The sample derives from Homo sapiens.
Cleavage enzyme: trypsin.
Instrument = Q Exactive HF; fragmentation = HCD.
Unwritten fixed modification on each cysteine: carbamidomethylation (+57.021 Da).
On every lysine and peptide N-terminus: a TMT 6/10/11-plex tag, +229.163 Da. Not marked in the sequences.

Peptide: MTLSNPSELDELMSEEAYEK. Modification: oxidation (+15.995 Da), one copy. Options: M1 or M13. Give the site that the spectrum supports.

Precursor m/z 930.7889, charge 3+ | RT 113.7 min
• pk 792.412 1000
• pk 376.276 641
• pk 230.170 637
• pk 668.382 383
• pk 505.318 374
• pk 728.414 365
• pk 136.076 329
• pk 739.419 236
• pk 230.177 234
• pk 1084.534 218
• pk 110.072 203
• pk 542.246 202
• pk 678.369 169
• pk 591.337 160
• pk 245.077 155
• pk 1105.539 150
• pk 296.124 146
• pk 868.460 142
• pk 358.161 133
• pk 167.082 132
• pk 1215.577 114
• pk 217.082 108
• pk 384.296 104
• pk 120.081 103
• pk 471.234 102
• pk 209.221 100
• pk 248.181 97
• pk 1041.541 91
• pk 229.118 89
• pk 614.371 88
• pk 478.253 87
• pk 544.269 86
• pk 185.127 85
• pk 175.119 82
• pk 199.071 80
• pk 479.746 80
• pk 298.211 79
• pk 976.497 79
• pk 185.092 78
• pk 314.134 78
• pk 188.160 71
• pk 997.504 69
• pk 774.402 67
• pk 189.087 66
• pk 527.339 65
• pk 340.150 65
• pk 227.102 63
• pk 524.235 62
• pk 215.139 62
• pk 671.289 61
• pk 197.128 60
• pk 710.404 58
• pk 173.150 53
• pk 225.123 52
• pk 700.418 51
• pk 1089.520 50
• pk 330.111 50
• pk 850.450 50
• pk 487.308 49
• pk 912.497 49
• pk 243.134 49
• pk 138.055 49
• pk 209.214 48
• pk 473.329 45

The modification sits at M1, so the peptide is M(+15.99)TLSNPSELDELMSEEAYEK. The assignment to M1 agrees with b3 at 591.337, b4 at 678.369 and b5 at 792.412, while the assignment to M13 does not.

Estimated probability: 99%
Assignments: 136.076 (immonium Y) | 167.082 (internal PS-H2O) | 185.092 (internal PS) | 189.087 (internal SE-CO) | 197.128 (internal TL-H2O) | 199.071 (internal SE-H2O) | 215.139 (internal TL) | 217.082 (internal SE) | 225.123 (internal EL-H2O) | 229.118 (internal LD) | 230.170 (tag ion) | 243.134 (internal EL) | 245.077 (internal DE) | 296.124 (internal PSE-H2O) | 314.134 (internal PSE) | 340.150 (internal ELD-H2O) | 358.161 (internal ELD) | 376.276 (y1) | 478.253 (b2) | 487.308 (y2-H2O) | 505.318 (y2) | 527.339 (b3-CH4SO) | 542.246 (internal PSELD) | 591.337 (b3) | 614.371 (b4-CH4SO) | 668.382 (y3) | 671.289 (internal PSELDE) | 678.369 (b4) | 728.414 (b5-CH4SO) | 739.419 (y4) | 774.402 (b5-H2O) | 792.412 (b5) | 850.450 (y5-H2O) | 868.460 (y5) | 912.497 (b7-CH4SO) | 976.497 (b7) | 997.504 (y6) | 1041.541 (b8-CH4SO) | 1084.534 (y7) | 1105.539 (b8) | 1215.577 (y8)